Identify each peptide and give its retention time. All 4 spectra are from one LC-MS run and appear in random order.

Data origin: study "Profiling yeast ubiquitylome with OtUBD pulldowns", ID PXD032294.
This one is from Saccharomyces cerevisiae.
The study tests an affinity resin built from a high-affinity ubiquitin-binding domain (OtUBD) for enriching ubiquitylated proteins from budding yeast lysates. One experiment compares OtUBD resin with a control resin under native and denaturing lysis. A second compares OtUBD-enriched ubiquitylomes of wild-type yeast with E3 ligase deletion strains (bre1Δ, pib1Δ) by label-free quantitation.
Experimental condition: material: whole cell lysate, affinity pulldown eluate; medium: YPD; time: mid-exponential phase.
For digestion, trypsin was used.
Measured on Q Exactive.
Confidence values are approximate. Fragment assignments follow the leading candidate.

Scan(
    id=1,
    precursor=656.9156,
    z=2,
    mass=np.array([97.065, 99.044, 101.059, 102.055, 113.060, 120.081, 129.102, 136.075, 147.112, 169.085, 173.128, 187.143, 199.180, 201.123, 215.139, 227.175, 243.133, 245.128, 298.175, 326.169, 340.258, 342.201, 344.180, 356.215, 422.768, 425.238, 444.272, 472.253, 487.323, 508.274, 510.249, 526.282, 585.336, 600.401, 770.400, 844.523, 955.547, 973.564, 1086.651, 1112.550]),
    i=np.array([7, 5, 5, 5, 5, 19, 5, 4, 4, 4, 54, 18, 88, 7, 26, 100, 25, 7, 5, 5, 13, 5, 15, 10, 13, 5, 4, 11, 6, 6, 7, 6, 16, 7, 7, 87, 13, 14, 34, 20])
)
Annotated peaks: E immonium at 102.055, F immonium at 120.081, y1-18 at 129.102, y1 at 147.112, a2 at 199.180, internal LE-28 at 215.139, b2 at 227.175, internal LE at 243.133, internal PF at 245.128, b3 at 340.258, internal LLE at 356.215, y7^2+ at 422.768, internal PFLN at 472.253, y4 at 487.323, internal PFLNL at 585.336, y5 at 600.401, y7 at 844.523, y8-18 at 955.547, y8 at 973.564, y9 at 1086.651
Proposed sequence: ILLEPFLNLLK
Conf.: high, 99%
Next best: none in contention
Eluted at 166.8 min

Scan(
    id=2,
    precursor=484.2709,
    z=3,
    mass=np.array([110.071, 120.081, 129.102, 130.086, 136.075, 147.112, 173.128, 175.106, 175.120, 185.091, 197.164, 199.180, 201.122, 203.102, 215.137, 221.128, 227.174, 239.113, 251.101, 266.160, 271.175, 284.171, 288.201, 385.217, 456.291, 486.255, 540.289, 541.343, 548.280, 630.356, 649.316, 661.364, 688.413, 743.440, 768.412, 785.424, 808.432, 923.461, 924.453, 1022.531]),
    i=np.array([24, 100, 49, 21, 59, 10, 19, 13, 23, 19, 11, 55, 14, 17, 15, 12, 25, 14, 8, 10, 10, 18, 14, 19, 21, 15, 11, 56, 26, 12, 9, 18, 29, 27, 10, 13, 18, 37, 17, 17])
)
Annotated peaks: H immonium at 110.071, F immonium at 120.081, y1-18 at 129.102, y1-17 at 130.086, Y immonium at 136.075, y1 at 147.112, internal TV-28 at 173.128, internal TT-28 at 175.106, internal TT-18 at 185.091, a2 at 199.180, internal TV at 201.122, internal TT at 203.102, internal LT at 215.137, b2 at 227.174, internal TH at 239.113, y2-18 at 266.160, y2 at 284.171, y3 at 385.217, y4 at 548.280, y5 at 661.364, y6 at 808.432, y7 at 923.461, y8 at 1022.531
Proposed sequence: ILTTVDFLYTHK
Conf.: high, 99%
Next best: none in contention
Eluted at 120.0 min

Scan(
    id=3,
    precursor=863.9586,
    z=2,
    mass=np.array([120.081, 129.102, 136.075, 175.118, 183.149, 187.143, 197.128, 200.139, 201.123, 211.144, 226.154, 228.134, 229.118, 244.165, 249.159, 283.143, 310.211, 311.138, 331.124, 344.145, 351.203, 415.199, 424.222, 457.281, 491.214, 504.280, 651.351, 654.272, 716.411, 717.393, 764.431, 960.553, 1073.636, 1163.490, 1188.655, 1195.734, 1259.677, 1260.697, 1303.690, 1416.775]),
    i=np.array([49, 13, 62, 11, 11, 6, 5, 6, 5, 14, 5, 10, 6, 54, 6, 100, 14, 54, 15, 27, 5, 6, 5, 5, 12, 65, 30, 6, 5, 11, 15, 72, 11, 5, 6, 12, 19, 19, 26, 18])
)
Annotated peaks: F immonium at 120.081, y1-18 at 129.102, Y immonium at 136.075, internal LP-28 at 183.149, internal PV at 197.128, internal ID-28 at 201.123, internal LP at 211.144, y2-18 at 226.154, internal ID at 229.118, y2 at 244.165, a2 at 283.143, internal LPV at 310.211, b2 at 311.138, internal IDD at 344.145, b3 at 424.222, internal PVLF at 457.281, y4 at 504.280, y5 at 651.351, b5 at 654.272, internal PVLFPY at 717.393, y6 at 764.431, y8 at 960.553, y9 at 1073.636, y10 at 1188.655, y11 at 1303.690, y12 at 1416.775
Proposed sequence: FYIDDLPVLFPYPK
Conf.: high, 99%
Next best: none in contention
Eluted at 163.6 min

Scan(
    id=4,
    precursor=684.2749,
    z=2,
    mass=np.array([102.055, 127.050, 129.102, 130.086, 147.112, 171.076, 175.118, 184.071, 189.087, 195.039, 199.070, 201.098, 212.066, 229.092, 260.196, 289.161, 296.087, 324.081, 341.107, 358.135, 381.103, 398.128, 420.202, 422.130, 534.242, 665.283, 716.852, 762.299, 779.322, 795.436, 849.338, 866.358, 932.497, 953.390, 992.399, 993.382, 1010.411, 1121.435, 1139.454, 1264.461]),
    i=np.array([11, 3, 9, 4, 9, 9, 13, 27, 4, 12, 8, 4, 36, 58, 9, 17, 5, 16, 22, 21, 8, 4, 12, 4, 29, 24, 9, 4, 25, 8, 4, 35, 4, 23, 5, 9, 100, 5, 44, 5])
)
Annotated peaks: E immonium at 102.055, y1 at 175.118, a2 at 201.098, b2-17 at 212.066, b2 at 229.092, y2 at 289.161, b3-17 at 341.107, b3 at 358.135, b4-17 at 398.128, y3 at 420.202, y4 at 534.242, y5 at 665.283, y6-17 at 762.299, y6 at 779.322, y7-17 at 849.338, y7 at 866.358, y8 at 953.390, y9-18 at 992.399, y9-17 at 993.382, y9 at 1010.411, y10-18 at 1121.435, y10 at 1139.454
Proposed sequence: NNEGSSNMNMNR
Conf.: high, 99%
Next best: none in contention
Eluted at 31.8 min